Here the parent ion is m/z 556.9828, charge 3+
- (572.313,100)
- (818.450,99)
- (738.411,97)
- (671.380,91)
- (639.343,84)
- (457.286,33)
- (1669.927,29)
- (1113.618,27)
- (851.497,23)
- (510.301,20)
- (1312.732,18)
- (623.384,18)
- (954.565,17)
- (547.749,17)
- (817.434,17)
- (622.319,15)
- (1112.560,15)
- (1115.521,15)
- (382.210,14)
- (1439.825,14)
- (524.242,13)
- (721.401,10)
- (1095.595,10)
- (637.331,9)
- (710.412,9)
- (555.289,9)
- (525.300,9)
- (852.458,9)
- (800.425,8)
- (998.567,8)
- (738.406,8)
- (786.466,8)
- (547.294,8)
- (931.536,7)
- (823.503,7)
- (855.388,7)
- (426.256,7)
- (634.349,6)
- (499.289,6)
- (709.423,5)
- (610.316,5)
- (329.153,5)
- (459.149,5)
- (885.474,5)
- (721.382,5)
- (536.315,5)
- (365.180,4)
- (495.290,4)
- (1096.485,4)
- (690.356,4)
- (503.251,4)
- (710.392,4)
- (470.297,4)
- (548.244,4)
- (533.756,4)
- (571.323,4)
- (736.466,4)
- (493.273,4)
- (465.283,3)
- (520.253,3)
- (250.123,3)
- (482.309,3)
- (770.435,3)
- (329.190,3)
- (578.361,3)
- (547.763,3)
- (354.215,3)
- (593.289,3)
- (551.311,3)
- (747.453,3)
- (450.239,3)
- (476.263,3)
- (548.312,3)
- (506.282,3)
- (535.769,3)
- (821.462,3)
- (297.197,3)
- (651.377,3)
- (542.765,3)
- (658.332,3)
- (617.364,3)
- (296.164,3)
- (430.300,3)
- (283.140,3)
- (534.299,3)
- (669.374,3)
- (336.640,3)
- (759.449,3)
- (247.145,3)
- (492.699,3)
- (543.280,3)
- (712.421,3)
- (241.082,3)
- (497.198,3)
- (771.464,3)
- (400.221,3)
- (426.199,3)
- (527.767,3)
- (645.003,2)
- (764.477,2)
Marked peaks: 247.15 is internal-FV; 283.14 is internal-PAN; 329.15 is internal-N[+0.9840]GR; 382.21 is internal-PANV; 426.26 is b8^2+; 457.29 is y4; 495.29 is internal-PANVI; 525.30 is b5; 551.31 is parent-17^3+; 555.29 is y5-17; 572.31 is y5; 622.32 is b6-17; 639.34 is b6; 671.38 is y6; 710.41 is a7; 721.38 is b7-17; 738.41 is b7; 818.45 is y7; 823.50 is a8; 851.50 is b8; 931.54 is y8; 998.57 is b9; 1312.73 is y12
Suggested sequence: DIKPANVIFVN[+0.9840]GRPK
Confidence: 0.50

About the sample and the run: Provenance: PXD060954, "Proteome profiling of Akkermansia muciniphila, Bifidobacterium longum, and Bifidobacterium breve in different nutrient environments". Sample from Akkermansia muciniphila ATCC BAA-835. The sample: strain: ATCC BAA-835; treatment: monoculture; medium: BHI base medium; material: cell pellet; time: 24 h. The peptides result from digestion with trypsin. The peptides were measured on timsTOF Pro.